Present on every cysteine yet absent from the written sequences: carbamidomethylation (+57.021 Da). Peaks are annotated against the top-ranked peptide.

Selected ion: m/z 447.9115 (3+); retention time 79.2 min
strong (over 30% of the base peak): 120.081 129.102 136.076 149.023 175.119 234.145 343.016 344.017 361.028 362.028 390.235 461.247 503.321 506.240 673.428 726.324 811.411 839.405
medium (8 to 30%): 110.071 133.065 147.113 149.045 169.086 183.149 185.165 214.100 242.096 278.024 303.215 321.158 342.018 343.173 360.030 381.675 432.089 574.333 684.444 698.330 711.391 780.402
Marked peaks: 147.113: y1, 234.145: y2, 390.235: y4, 503.321: y5, 673.428: y7, 343.173: b3, 506.240: b4, 726.324: b6, 839.405: b7, 129.102: y1-H2O, 698.330: a6, 811.411: a7, 136.076: imm Y
Best candidate: ARDYYGLLGVSK (confidence 99%)
Molecular formula: C61H96N16O18 | Monoisotopic mass: 1340.7089 Da | Error: +2.8 ppm | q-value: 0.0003 | Measured neutral mass: 1340.713 Da | Residues the ladder does not order: A1-D3, G9-V10

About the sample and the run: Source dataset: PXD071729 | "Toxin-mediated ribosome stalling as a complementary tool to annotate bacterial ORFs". Species sampled: Mycobacterium tuberculosis H37Rv. The study uses induction of the ribosome-stalling toxin VapC4 in Mycobacterium tuberculosis to find newly synthesized proteins and help annotate open reading frames. A vapC4 expression plasmid was induced (or not) with anhydrotetracycline in a parental strain and a vapBC4 deletion strain, and nascent proteins were labelled and enriched. Digestion enzyme: trypsin. Instrument: Orbitrap Eclipse.